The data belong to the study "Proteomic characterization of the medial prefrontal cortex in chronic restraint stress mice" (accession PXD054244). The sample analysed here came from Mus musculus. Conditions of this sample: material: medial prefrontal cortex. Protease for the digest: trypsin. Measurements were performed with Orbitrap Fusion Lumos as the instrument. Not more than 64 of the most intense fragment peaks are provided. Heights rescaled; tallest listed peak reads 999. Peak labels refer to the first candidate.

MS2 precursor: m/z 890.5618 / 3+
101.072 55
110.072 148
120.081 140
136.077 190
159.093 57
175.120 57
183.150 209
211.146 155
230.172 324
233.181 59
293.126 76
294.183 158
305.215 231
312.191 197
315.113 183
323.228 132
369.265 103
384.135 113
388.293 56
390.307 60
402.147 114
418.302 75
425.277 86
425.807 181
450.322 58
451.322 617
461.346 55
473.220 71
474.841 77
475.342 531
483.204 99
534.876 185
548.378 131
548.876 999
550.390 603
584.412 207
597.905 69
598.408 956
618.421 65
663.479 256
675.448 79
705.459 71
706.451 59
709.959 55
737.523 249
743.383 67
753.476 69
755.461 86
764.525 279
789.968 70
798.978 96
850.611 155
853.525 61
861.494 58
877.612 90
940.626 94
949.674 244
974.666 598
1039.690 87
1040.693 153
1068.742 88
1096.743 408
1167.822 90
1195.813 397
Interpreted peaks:
120.081 imm. F
183.150 int. PL-CO
211.146 int. PL
294.183 int. PLT-H2O
305.215 whole tag
312.191 int. PLT
315.113 int. PGC(cam)
369.265 b1(2+)
402.147 int. PGC(cam)S
425.277 int. PLTI
425.807 b2(2+)
451.322 y1
475.342 b3(2+)
548.876 b4(2+)
550.390 y2
598.408 b5(2+)
663.479 y3
675.448 b7(2+)
737.523 b1
755.461 b8(2+)
764.525 y4
789.968 b9-H2O(2+)
798.978 b9(2+)
850.611 b2
877.612 y5
949.674 b3
974.666 y6
1068.742 a4
1096.743 b4
1167.822 a5
1195.813 b5
Assignment: (tmtpro)-K(tmtpro)IVFVPGC(cam)SVPLTIVK(tmtpro)
Reliability: 99%
Modifications: a TMTpro tag on the N-terminus, a TMTpro tag on K1, carbamidomethylation on C8 and a TMTpro tag on K16
Elemental formula: C107[13C]21H216N22[15N]6O29S
Calculated monoisotopic mass: 2668.6535 Da
Error: +3.8 ppm
Explained intensity: 73%
Backbone bonds with an ion: 14 of 15
Protein: Arginine--tRNA ligase, cytoplasmic (Rars1, Q9D0I9)
Protein positions: 362-377
Stretches of unproven order: P6-G7